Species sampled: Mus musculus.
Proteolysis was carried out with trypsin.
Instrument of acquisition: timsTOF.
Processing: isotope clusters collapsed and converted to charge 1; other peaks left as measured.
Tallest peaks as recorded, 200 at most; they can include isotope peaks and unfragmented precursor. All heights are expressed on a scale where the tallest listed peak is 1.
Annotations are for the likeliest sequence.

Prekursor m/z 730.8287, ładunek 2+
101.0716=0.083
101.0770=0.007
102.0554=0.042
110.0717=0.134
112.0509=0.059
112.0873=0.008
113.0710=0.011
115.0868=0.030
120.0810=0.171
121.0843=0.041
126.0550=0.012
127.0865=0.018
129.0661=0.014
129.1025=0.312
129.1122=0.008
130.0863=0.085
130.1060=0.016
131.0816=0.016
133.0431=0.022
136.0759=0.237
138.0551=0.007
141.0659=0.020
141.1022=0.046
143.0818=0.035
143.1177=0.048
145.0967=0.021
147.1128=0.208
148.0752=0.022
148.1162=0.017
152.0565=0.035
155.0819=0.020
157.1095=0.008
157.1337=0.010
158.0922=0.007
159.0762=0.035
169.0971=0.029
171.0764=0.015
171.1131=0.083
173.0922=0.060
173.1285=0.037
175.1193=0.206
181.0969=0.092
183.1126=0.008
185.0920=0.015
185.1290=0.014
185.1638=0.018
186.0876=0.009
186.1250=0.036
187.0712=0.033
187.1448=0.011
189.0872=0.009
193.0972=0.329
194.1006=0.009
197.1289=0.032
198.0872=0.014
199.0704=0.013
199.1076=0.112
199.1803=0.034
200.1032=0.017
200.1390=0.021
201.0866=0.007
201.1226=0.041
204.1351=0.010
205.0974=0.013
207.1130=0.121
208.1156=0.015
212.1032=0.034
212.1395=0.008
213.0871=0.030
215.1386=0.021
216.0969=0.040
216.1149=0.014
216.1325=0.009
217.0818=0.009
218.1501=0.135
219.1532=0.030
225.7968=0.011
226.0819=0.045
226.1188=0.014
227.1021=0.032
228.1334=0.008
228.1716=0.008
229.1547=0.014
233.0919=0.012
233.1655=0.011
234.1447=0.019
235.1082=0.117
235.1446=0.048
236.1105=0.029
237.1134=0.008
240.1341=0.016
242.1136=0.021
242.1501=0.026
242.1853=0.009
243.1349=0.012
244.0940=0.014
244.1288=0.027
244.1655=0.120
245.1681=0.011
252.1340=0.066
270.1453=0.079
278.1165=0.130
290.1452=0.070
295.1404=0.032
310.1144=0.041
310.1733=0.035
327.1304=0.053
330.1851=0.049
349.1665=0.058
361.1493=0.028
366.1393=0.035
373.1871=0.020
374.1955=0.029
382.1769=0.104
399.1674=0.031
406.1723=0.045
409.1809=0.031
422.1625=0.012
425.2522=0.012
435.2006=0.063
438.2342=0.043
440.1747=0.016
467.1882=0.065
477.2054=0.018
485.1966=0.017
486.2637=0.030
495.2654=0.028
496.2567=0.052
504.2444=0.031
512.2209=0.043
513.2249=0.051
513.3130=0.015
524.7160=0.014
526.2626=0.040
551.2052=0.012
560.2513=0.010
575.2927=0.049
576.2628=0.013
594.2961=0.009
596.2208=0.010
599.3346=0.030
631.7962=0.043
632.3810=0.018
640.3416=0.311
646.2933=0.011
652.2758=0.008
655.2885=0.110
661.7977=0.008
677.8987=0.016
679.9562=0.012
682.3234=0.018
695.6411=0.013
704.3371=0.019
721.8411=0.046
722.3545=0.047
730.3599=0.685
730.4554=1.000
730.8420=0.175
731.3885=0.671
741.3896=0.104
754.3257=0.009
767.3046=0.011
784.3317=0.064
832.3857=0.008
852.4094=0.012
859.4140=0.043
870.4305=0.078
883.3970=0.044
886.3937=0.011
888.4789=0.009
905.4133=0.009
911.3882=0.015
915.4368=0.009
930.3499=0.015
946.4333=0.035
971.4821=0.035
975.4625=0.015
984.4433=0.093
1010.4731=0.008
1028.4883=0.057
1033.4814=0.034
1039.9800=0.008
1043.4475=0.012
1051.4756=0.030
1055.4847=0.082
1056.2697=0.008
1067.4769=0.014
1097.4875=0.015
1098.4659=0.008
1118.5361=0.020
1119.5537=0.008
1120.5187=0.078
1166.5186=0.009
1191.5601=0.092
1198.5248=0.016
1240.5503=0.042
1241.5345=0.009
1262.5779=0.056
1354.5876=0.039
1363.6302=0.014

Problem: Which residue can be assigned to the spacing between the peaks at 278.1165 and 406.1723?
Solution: The residue matching the gap of 128.0558 is glutamine (Q), residue mass 128.0586.

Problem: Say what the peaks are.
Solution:
193.0972: a1
129.1025: y1-H2O
136.0759: Imm-Y
147.1128: y1
278.1165: b2
655.2885: y5
984.4433: y8
130.0863: y1-NH3
101.0716: Imm-Q
1055.4847: y9
784.3317: y6
435.2006: y3
406.1723: b3
883.3970: y7
102.0554: Imm-E
1240.5503: y11
133.0431: Imm-C(cam)
477.2054: b4
148.1162: y1 isotope
130.1060: y1-H2O isotope
767.3046: y6-NH3
560.2513: b5-H2O
1166.5186: y10-NH3
194.1006: a1 isotope

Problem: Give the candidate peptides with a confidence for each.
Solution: [Carbamidomethyl]-YGQATVEGYC[Carbamidomethyl]QK
Match confidence: 85%
Other contenders: anything else (prob. 15%)

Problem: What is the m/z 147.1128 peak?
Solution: m/z 147.1128: y1, the last residue (K), charge 1+.

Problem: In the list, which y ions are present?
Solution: y1, y3, y5, y6, y7, y8, y9 and y11.